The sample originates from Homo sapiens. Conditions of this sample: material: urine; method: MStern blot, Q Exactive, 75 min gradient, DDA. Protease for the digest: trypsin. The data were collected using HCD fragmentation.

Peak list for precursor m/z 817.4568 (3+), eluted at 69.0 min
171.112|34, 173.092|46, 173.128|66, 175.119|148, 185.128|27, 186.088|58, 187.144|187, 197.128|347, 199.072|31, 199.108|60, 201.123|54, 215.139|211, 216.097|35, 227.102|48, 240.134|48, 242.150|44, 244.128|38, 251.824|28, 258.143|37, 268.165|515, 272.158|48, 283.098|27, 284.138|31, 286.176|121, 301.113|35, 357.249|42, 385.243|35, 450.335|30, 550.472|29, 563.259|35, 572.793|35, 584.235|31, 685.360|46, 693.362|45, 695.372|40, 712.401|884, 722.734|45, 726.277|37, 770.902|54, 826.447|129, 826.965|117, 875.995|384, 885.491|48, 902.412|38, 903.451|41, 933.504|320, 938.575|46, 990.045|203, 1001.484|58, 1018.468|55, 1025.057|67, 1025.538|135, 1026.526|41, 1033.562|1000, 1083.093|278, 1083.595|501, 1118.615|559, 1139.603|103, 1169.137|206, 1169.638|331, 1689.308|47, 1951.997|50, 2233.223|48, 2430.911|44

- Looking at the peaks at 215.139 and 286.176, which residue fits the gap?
  The peaks are 71.037 apart, matching alanine (A) with residue mass 71.037.

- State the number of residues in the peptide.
  Length: 20 residues.

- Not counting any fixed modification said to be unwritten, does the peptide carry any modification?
  No modification to report.

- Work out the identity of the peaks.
  171.112 int AV, 173.092 int TA, 173.128 int SL-28, 175.119 y1, 187.144 a2, 197.128 b2-18, 201.123 int SL, 215.139 b2, 240.134 int AVS-18, 242.150 int IQ, 244.128 int DK, 258.143 int AVS, 268.165 b3-18, 272.158 int TAV, 286.176 b3, 357.249 a4, 385.243 b4, 563.259 y4-17, 693.362 y5, 712.401 y10^2+, 875.995 y13^2+, 933.504 y14^2+, 990.045 y15^2+, 1025.057 y16-17^2+, 1033.562 y16^2+, 1083.093 y17^2+, 1083.595 y17^2+ 13C, 1118.615 y18^2+, 1139.603 y8, 1169.137 y19^2+, 1169.638 y19^2+ 13C

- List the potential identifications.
  ITAVSLDVLDKRLFWIQYNR
Confidence: almost certain

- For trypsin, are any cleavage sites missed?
  n = 2; after K11 and R12.